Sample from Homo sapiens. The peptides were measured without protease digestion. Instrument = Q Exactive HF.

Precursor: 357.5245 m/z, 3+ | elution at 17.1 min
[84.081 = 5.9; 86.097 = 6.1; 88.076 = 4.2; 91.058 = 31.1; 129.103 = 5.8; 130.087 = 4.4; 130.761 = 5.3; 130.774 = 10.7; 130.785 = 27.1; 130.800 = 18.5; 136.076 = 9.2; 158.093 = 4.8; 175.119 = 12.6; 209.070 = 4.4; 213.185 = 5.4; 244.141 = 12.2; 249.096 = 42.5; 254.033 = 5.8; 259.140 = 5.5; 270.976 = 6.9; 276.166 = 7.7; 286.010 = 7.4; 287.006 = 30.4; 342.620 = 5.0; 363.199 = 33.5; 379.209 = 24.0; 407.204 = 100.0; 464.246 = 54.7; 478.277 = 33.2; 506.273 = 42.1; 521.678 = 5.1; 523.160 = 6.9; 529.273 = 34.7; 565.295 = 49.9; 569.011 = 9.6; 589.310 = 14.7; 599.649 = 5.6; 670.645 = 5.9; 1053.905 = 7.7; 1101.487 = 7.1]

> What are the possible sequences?
RSYVTTSTR (very high)

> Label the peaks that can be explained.
imm(Y) = 136.076 | y1-17 = 158.093 | y1 = 175.119 | b2 = 244.141 | y2-17 = 259.140 | y2 = 276.166 | y3 = 363.199 | a3 = 379.209 | b3 = 407.204 | y4 = 464.246 | a4 = 478.277 | b4 = 506.273 | y5 = 565.295 | b5-18 = 589.310

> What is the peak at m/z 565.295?
That's y5 at m/z 565.295, in other words the last 5 residues (TTSTR), charge 1+.

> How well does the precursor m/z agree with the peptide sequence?
Calc. m/z 357.5245, error 0.0 ppm.

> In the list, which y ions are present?
y1, y2, y3, y4 and y5.